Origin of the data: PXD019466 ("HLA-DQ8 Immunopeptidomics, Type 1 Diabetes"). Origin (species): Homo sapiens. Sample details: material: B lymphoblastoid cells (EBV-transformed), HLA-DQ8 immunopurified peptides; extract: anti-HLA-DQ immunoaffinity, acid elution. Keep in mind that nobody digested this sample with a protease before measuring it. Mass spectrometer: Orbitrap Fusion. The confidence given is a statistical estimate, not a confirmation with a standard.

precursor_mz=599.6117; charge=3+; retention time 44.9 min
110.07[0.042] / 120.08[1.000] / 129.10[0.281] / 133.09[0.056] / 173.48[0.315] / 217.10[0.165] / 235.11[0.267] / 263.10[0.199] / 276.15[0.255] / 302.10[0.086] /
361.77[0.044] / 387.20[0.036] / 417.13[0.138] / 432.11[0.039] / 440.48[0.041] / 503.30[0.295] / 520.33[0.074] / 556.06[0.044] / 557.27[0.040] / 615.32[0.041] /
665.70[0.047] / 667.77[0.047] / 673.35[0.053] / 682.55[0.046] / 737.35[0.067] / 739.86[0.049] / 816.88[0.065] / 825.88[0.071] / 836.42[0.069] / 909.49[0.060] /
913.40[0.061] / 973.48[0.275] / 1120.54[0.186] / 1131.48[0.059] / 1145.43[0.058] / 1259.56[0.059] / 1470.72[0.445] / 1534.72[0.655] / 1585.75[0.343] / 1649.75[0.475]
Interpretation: FDGDEIFHVDM(+15.99)AKKE
ID confidence: 99%
Elemental formula: C79H117N19O27S | Theoretical neutral mass: 1795.8087 Da | Error: +2.5 ppm | Cleavages seen: 7 of 14 | Observed mass: 1795.813 Da
What each peak is: 110.07 -> immonium H; 120.08 -> immonium F; 235.11 -> a(2); 263.10 -> b(2); 276.15 -> y(2); 302.10 -> GDE internal; 417.13 -> DGDE internal; 673.35 -> y(6)-64; 737.35 -> y(6); 816.88 -> b(14)-17(2+); 836.42 -> y(7); 973.48 -> y(8); 1120.54 -> y(9); 1470.72 -> y(13)-64; 1534.72 -> y(13); 1585.75 -> y(14)-64; 1649.75 -> b(14)